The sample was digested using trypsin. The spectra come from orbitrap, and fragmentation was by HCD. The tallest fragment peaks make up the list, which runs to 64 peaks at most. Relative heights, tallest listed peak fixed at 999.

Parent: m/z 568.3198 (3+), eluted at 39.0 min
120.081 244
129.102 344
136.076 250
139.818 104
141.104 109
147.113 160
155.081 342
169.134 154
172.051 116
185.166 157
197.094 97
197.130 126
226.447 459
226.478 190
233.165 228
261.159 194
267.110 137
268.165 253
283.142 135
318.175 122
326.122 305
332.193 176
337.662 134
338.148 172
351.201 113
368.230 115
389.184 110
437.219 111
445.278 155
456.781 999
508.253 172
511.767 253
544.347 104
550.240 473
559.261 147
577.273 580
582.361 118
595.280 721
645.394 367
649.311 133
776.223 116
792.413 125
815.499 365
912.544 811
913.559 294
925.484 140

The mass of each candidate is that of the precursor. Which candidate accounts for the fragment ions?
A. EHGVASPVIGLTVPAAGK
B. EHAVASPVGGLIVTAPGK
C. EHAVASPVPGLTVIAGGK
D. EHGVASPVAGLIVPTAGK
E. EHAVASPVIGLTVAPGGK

Select C (EHAVASPVPGLTVIAGGK). The counts of b and y ions that match are 2 for A, 8 for B, 14 for C, 2 for D and 9 for E.

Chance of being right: 99%
Interpreted peaks: [(147.113, "y1"), (261.159, "y3"), (332.193, "y4"), (445.278, "y5"), (544.347, "y6"), (645.394, "y7"), (815.499, "y9"), (912.544, "y10"), (456.781, "y10^2"), (267.110, "b2"), (338.148, "b3"), (437.219, "b4"), (508.253, "b5"), (595.280, "b6"), (129.102, "y1-18"), (577.273, "b6-18"), (337.662, "b7-18^2"), (155.081, "internal-PG"), (169.134, "internal-PV-28"), (197.130, "internal-PV"), (268.165, "internal-PGL"), (351.201, "internal-PVPG")]